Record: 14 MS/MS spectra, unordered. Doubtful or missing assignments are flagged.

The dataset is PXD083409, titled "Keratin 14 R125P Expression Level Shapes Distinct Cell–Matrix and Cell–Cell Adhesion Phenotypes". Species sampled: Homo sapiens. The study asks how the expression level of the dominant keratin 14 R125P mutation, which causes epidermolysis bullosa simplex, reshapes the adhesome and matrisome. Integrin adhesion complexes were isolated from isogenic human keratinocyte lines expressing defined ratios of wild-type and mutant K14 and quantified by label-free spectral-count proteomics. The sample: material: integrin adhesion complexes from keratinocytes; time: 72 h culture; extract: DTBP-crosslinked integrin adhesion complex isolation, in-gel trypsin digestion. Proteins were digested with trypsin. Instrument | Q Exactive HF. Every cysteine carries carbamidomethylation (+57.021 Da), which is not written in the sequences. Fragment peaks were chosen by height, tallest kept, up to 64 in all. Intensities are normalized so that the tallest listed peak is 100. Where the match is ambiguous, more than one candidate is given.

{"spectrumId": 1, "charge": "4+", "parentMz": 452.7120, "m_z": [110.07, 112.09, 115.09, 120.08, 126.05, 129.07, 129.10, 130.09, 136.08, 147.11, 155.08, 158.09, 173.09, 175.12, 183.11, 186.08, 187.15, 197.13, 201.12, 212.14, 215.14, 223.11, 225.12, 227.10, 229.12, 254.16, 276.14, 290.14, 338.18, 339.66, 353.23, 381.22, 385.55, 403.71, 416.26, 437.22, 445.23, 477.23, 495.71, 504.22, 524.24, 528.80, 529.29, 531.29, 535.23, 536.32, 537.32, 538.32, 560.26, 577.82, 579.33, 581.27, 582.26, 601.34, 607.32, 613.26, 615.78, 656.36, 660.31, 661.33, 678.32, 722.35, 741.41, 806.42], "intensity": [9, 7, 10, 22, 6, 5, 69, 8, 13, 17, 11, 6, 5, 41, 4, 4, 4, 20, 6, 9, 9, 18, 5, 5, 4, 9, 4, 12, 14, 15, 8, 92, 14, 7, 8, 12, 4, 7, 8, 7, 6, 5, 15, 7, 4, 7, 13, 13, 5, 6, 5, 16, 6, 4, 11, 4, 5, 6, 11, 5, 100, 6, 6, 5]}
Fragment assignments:
- y6, 678.32
- b3-H2O, 381.22
- y1, 175.12
- F immonium, 120.08
- y5, 581.27
- y6++, 339.66
- y2, 290.14
- y3, 437.22
- y6-H2O, 660.31
- b5-H2O, 607.32
- PG internal, 155.08
- RP internal, 254.16
- a2, 215.14
- R-NH3 immonium, 112.09
- y7++, 403.71
- y8++, 477.23
- b6-H2O, 722.35
- y4, 524.24
- y1-NH3, 158.09
- PE internal, 227.10
- b2-H2O, 225.12
- y7, 806.42
- M[Oxidation]K internal, 276.14
- y8-CH4SO++, 445.23
Rank 1: ELRPEDDM[Oxidation]KPGSFDR
P(correct): 99%
Lower-ranked matches: nothing close

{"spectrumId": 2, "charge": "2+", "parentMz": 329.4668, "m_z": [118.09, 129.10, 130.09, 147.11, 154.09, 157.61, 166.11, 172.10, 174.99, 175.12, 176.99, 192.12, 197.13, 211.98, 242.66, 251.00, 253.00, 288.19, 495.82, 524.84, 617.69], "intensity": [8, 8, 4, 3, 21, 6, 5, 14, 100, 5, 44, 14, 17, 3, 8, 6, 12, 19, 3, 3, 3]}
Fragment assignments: no ion series assigned
Rank 1: unknown

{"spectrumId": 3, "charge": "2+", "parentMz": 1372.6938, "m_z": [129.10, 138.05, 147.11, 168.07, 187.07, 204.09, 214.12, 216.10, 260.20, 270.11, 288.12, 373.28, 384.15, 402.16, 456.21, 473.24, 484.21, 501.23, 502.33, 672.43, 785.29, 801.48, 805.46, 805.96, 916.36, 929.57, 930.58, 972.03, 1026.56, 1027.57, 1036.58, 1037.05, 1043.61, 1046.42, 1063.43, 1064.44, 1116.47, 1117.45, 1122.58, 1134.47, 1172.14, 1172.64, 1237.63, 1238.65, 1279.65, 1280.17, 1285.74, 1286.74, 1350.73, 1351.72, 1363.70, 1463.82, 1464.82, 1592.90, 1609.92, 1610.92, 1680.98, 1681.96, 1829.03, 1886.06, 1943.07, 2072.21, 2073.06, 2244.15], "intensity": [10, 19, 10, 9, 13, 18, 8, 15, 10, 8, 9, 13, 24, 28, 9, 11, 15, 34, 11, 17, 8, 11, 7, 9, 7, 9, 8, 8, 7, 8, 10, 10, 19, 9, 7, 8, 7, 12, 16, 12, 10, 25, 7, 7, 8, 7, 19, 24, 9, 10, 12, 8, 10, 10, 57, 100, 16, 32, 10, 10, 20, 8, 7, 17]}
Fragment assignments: no ion series assigned
Rank 1: no confident match

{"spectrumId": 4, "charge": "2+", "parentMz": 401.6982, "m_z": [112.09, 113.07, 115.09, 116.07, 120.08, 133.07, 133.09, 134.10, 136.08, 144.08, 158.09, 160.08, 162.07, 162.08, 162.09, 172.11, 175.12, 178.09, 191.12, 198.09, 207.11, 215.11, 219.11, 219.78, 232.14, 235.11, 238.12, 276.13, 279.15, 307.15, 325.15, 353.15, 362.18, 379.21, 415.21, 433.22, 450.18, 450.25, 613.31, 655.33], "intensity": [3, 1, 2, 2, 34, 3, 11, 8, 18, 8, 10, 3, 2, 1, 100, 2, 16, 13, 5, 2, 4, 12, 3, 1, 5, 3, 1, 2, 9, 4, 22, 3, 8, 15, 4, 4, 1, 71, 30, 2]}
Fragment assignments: no ion series assigned
Rank 1: no peptide assigned

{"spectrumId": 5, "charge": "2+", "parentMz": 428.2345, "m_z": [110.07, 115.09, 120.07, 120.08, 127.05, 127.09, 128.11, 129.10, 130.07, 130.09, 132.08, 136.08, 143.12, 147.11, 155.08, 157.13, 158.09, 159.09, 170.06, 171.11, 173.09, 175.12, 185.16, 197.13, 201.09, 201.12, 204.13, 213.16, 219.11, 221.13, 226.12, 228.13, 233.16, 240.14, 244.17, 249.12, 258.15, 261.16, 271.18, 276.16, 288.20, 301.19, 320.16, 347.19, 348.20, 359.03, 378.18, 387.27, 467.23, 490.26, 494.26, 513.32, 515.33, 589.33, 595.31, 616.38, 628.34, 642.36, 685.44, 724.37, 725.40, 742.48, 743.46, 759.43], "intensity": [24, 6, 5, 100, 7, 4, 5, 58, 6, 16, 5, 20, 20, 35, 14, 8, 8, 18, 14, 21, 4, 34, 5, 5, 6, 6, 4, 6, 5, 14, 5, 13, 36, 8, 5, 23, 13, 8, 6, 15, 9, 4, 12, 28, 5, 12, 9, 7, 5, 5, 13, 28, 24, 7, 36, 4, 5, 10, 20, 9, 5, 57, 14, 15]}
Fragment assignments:
- F immonium, 120.08
- y1-H2O, 129.10
- a2, 233.16
- y5, 595.31
- y1, 147.11
- y3, 347.19
- y1-NH3, 130.09
- y2, 276.16
- y4, 494.26
- y2-H2O, 258.15
- TFA internal, 320.16
- y6-H2O, 724.37
- b2, 261.16
- FTFA internal, 467.23
Rank 1: IFTFAEK
P(correct): 90%
Lower-ranked matches: nothing close

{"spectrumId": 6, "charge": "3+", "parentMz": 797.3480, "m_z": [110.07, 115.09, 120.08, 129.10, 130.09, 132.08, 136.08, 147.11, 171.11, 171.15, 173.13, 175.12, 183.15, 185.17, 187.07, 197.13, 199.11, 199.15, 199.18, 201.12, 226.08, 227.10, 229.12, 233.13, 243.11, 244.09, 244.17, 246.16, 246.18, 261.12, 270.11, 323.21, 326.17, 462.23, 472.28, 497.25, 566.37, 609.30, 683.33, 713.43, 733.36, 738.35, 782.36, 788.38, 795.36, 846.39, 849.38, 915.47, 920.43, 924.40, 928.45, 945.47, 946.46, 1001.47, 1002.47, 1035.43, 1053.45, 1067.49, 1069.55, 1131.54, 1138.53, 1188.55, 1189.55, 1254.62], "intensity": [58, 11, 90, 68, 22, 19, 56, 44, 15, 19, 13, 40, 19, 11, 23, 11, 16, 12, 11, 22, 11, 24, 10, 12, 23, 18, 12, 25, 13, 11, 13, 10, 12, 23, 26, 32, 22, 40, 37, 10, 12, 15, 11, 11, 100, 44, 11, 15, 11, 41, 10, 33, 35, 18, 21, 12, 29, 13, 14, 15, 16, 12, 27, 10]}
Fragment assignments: no ion series assigned
Rank 1: no reliable match

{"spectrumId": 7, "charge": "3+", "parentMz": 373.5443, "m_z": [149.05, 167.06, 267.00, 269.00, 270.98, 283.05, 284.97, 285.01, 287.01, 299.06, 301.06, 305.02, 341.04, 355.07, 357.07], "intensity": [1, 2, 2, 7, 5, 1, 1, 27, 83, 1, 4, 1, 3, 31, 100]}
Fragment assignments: no ion series assigned
Rank 1: not identified

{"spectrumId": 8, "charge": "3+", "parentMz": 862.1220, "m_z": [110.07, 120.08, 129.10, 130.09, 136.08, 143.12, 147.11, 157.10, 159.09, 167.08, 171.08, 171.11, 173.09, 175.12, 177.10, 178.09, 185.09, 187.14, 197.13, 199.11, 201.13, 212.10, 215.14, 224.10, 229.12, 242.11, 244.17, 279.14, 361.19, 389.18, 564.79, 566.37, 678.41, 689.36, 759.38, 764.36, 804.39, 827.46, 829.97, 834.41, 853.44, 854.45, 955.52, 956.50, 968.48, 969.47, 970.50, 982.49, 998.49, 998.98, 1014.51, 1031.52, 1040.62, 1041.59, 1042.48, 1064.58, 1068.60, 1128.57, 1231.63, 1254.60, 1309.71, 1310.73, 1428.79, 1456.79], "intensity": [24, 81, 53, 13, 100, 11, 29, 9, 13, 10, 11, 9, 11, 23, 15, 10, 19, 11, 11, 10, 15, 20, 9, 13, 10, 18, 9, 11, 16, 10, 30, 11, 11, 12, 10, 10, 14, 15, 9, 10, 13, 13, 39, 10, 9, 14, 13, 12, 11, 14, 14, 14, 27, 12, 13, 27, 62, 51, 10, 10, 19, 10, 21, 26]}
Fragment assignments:
- F immonium, 120.08
- b9, 1068.60
- y1-H2O, 129.10
- y10, 1128.57
- b8, 955.52
- y10++, 564.79
- y1, 147.11
- y10-CH4SO, 1064.58
- b13, 1456.79
- a13, 1428.79
- b12, 1309.71
- PSG internal, 242.11
- b7, 827.46
- y9, 1031.52
- y7, 804.39
- y9-NH3, 1014.51
- PSG-H2O internal, 224.10
- y1-NH3, 130.09
- y6, 689.36
- b2-H2O, 197.13
- a2, 187.14
- b5-NH3, 566.37
- PSGF internal, 389.18
- b2, 215.14
Rank 1: LTVLREDQLPSGFPNIDM[Oxidation]GPQLK
P(correct): 90%
Lower-ranked matches: nothing close

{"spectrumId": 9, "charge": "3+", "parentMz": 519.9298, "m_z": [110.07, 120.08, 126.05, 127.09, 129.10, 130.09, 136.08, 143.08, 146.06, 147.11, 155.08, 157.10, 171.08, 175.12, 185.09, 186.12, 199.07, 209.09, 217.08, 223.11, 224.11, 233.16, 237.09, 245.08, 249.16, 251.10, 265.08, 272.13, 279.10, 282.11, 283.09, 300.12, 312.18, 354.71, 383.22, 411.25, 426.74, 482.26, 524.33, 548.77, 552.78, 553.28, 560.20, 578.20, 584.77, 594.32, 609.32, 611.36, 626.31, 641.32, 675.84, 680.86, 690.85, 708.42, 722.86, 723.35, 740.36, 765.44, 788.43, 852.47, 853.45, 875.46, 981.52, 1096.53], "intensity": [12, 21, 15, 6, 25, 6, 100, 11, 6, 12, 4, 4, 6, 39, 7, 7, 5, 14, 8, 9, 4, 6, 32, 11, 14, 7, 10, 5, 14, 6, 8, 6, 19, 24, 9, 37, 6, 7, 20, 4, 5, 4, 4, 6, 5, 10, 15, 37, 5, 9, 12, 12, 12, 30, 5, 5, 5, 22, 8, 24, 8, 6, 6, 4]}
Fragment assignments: no ion series assigned
Rank 1: no peptide assigned

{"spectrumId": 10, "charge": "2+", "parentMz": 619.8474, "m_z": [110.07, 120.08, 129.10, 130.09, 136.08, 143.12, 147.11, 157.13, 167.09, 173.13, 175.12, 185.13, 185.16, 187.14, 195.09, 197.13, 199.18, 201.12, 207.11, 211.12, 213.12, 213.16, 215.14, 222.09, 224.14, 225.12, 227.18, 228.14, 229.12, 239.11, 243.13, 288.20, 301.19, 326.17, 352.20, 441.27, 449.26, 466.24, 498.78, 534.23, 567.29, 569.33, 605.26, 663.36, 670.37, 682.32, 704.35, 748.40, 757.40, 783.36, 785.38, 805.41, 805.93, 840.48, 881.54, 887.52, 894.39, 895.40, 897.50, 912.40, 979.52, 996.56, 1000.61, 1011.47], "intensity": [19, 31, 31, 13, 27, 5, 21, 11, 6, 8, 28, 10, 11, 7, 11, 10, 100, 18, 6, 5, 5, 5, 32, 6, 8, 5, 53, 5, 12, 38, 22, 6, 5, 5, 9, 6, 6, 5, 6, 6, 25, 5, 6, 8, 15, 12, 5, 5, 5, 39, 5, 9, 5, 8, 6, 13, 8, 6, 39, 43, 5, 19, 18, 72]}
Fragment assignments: no ion series assigned
Rank 1: not identified

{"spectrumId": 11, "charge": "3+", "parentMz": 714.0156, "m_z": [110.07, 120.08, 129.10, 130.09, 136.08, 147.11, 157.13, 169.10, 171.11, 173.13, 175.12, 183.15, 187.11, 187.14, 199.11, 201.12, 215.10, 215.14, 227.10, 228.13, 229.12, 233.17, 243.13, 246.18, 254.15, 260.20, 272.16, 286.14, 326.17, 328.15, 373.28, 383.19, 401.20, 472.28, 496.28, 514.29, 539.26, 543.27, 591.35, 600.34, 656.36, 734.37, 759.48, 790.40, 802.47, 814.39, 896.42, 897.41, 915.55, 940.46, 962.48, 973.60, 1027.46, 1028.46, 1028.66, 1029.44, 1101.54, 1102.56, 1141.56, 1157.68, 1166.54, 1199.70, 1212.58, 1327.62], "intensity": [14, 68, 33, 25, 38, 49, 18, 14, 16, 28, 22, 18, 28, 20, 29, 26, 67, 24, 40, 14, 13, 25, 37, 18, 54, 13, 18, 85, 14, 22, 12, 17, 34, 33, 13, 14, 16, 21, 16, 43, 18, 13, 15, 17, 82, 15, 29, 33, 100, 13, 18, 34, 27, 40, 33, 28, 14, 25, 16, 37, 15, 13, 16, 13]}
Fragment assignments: no ion series assigned
Rank 1: unidentified

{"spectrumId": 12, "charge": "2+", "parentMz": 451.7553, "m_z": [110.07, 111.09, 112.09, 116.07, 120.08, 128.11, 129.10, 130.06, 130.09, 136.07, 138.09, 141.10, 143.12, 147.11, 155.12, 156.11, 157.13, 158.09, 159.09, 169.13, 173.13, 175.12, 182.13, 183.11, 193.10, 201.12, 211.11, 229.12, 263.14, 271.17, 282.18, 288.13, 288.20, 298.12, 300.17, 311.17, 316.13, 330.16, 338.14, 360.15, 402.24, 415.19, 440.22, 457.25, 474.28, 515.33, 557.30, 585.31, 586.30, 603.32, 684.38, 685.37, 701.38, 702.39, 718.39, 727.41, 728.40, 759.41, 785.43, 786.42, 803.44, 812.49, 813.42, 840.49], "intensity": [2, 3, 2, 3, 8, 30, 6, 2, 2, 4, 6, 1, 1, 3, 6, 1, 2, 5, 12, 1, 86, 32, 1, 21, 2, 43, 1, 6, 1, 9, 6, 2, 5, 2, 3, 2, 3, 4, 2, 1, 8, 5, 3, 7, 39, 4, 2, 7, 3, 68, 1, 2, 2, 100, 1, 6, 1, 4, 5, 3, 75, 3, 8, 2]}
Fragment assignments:
- y5, 702.39
- a2, 173.13
- y6, 803.44
- y4, 603.32
- b2, 201.12
- y3, 474.28
- y1, 175.12
- b2-H2O, 183.11
- W immonium, 159.09
- y2-NH3, 271.17
- y4-H2O, 585.31
- y3-NH3, 457.25
- b3-H2O, 282.18
- VE internal, 229.12
- y2, 288.20
- y6-H2O, 785.43
- VEW internal, 415.19
- y1-NH3, 158.09
- TVE internal, 330.16
- EW internal, 316.13
- WL internal, 300.17
- EW-H2O internal, 298.12
- R-NH3 immonium, 112.09
- EW-CO internal, 288.13
- y5-H2O, 684.38
- VE-H2O internal, 211.11
- b6, 728.40
Rank 1: VTVEWLR
P(correct): 90%
Lower-ranked matches: nothing close

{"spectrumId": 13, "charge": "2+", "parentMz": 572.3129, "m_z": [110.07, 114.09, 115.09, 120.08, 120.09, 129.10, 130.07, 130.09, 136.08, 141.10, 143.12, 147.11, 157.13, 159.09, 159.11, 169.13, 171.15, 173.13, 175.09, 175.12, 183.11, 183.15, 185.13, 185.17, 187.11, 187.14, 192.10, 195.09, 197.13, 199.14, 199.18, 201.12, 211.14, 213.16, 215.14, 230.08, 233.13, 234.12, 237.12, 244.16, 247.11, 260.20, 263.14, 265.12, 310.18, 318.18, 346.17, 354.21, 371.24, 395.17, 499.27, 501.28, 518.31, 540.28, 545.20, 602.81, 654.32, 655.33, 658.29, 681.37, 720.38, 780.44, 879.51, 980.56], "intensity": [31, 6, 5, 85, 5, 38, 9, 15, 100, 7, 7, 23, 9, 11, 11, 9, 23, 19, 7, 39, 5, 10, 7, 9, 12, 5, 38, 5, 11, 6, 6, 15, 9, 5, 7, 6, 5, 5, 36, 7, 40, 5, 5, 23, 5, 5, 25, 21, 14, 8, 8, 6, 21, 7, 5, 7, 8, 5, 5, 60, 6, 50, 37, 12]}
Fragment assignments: no ion series assigned
Rank 1: no reliable match

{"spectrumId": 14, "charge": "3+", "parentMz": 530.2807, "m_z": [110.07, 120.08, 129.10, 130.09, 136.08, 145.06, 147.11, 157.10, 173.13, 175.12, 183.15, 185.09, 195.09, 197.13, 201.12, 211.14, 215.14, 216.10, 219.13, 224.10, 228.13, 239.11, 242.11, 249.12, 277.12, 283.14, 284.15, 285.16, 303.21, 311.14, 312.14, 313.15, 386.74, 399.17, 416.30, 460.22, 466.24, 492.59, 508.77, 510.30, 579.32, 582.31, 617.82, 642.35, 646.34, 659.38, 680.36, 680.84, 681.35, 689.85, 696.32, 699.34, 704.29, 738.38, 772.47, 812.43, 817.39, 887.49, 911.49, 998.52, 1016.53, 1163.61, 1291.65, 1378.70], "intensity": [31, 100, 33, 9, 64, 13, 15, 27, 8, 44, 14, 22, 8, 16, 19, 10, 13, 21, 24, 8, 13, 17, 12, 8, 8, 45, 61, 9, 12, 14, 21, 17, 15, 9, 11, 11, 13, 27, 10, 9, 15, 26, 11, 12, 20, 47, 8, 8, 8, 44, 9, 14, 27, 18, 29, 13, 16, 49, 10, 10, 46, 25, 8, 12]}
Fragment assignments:
- F immonium, 120.08
- y14++, 689.85
- y1-H2O, 129.10
- y15+++, 492.59
- y13++, 646.34
- y15++, 738.38
- y1, 147.11
- b7, 699.34
- a2, 183.15
- b8, 812.43
- y14, 1378.70
- PSG internal, 242.11
- b2, 211.14
- y1-NH3, 130.09
- y13, 1291.65
- PSG-H2O internal, 224.10
- y7, 680.36
- y14-H2O++, 680.84
Rank 1: IPSTDANLPSGGKGFK
P(correct): 75%
Lower-ranked matches: nothing close